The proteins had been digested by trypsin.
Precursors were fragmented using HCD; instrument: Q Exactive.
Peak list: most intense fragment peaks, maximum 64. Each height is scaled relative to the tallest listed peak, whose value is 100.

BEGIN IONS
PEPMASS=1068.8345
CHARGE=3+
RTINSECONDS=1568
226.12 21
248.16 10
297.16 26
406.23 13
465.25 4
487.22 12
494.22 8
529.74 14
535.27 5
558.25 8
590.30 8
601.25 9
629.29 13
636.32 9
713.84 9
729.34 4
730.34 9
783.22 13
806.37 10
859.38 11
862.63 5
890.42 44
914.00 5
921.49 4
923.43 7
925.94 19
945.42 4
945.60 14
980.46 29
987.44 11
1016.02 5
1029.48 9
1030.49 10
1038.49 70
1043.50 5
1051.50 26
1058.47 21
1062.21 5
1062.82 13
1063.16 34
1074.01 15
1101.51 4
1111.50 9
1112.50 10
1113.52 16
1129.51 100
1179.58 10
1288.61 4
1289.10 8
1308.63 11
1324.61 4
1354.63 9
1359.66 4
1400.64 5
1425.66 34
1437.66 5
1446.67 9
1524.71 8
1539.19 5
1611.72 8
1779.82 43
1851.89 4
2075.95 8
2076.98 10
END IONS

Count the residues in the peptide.
Length: 33 residues.

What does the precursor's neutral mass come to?
In daltons, 3203.482, from (m/z − 1.00728) × 3.

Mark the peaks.
y2 +TK (248.16), y4 +SA (406.23), y5 +E (535.27), y6 +T (636.32), y9 +SAE (923.43), y10 +G (980.46), y11 +A (1051.50), y12 +K (1179.58), y12^2+ (590.30), y13 +E (1308.63), y14 +E (1437.66), y15 +S (1524.71), y16 +S (1611.72), y16^2+ (806.37), y18 +PA (1779.82), y18^2+ (890.42), y19^2+ +A (925.94), y21^2+ +PQ (1038.49), y22^2+ +A (1074.01), y26^2+ (1288.61), y28^2+ +AA (1359.66), b5 (487.22), b6 +A (558.25), b7 +A (629.29), b8 +T (730.34), b9 +E (859.38), b10 +Q (987.44), b10^2+ (494.22), b11 +A (1058.47), b11^2+ (529.74), b12 +A (1129.51), b14 +PQ (1354.63), b15 +A (1425.66), y21-H2O^2+ (1029.48), b3-H2O (297.16), b12-H2O (1111.50), b12-NH3 (1112.50), a11 (1030.49), precursor-H2O^3+ (1062.82), precursor-NH3^3+ (1063.16), internal PQ (226.12), internal PQAPA (465.25), internal PASSEE (601.25)

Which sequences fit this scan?
KGEGDAATEQAAPQAPASSEEKAGSAETESATK
Probability correct: 0.99

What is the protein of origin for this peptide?
Neuromodulin (GAP43, P17677, Homo sapiens), residues 113 to 145.

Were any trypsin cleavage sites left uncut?
missed=2; after K1 and K22.

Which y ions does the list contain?
y2, y4, y5, y6, y9, y10, y11, y12, y13, y14, y15, y16, y18, y19, y21, y22, y26 and y28.